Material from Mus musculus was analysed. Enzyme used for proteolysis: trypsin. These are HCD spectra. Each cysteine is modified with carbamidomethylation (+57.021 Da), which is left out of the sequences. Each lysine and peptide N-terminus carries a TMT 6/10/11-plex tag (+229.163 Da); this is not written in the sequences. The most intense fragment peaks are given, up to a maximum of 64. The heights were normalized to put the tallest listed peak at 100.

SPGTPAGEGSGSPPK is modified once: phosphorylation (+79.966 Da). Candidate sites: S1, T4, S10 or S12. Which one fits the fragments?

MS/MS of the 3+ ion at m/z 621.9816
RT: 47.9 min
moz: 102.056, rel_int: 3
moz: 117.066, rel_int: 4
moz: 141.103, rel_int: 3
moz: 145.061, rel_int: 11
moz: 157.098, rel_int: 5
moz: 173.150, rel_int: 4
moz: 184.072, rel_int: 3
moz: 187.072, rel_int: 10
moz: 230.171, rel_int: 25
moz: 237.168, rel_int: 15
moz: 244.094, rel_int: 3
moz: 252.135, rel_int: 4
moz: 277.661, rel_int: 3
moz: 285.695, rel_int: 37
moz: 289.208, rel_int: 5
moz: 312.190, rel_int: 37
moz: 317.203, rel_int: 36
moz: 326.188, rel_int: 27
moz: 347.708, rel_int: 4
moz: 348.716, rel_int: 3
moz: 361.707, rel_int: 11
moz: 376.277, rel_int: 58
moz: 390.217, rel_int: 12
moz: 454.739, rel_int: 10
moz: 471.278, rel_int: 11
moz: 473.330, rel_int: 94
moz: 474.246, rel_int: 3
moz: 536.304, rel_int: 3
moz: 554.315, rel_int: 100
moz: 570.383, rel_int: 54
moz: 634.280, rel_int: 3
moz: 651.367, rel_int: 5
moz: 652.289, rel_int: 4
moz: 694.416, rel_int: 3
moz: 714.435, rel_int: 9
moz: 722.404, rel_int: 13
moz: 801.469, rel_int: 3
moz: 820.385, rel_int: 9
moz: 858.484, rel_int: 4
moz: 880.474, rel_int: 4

The residue carrying it is T4: SPGT[Phospho]PAGEGSGSPPK. Looking at b1 at 317.203 and b3 at 471.278, the match is with T4, not with S1. Putting the modification on T4 matches b4 at 652.289, b6 at 820.385 and y7 at 858.484; putting it on S10 does not. Checked against y5 at 714.435, b6 at 820.385 and y7 at 858.484: T4 fits, no fit for S12.

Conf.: 0.99
Peak assignments:
102.056 imm. E
117.066 int GS-CO
145.061 int GS
187.072 int GE
230.171 whole tag
237.168 y2²⁺
244.094 int GEG
285.695 y3²⁺
289.208 a1
317.203 b1
348.716 y5-H2O²⁺
376.277 y1
471.278 b3
473.330 y2
554.315 b4-H3PO4
570.383 y3
634.280 b4-H2O
651.367 b5-H3PO4
652.289 b4
714.435 y5
722.404 b6-H3PO4
801.469 y6
820.385 b6
858.484 y7